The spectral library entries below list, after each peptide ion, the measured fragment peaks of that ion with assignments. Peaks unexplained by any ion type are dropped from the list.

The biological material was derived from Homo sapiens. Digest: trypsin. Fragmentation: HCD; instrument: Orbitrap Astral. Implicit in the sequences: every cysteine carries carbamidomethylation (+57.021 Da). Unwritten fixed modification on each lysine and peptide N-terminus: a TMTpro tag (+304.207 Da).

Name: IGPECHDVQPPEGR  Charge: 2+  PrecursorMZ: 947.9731
<pre>
110.071; 0.161 imm H
112.087; 0.125 imm R-NH3
209.091; 0.132 int(PE-H2O)
227.101; 0.105 int(PE)
232.140; 0.260 y2
305.212; 0.719 tag ion
390.304; 0.952 a1
418.297; 0.420 b1
441.205; 0.356 y4-NH3
538.266; 0.414 y5-NH3
548.264; 0.252 b7-H2O^2
555.286; 1.000 y5
683.347; 0.269 y6
701.409; 0.266 b4
782.415; 0.831 y7
897.440; 0.175 y8
1113.520; 0.441 b7
1194.538; 0.301 y10
1420.640; 0.310 y12
1477.659; 0.392 y13
</pre>
How sure: high

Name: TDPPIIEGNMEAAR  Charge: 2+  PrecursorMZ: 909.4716
<pre>
175.118; 0.099 y1
300.168; 0.029 y3-NH3
317.192; 0.040 y3
378.265; 0.040 a1
406.265; 0.067 b1
503.280; 0.024 b2-H2O
521.287; 0.211 b2
649.331; 0.046 y12^2
748.339; 0.061 y7
990.464; 0.027 y9
1103.557; 0.029 y10
1200.606; 0.052 y11
1279.642; 0.032 y12-H2O
1280.625; 0.047 y12-NH3
1297.657; 1.000 y12
</pre>
How sure: high

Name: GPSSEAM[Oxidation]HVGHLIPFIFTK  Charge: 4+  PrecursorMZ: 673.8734
<pre>
110.072; 0.257 imm H
120.080; 0.452 imm F
358.210; 0.383 int(IPF)
451.318; 0.614 y1
508.588; 0.317 b12^3
519.816; 0.376 y6-H2O^2
552.368; 1.000 y2
637.308; 0.377 b10^2
699.439; 0.205 y3
705.840; 0.969 b11^2
716.392; 0.353 y16^3
818.923; 0.934 b13^2
980.459; 0.412 b7
</pre>
How sure: high

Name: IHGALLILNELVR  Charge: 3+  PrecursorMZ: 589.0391
<pre>
110.072; 0.104 imm H
175.117; 0.107 y1
257.162; 0.046 y2-NH3
278.181; 0.261 b2^2
306.692; 1.000 b3^2
342.210; 0.872 b4^2
390.304; 0.066 a1
398.755; 0.254 b5^2
418.297; 0.276 b1
455.295; 0.114 b6^2
516.311; 0.047 y4
612.380; 0.060 b3
630.357; 0.372 y5
683.421; 0.179 b4
743.435; 0.358 y6
856.521; 0.237 y7
969.612; 0.168 y8
1082.694; 0.046 y9
</pre>
How sure: high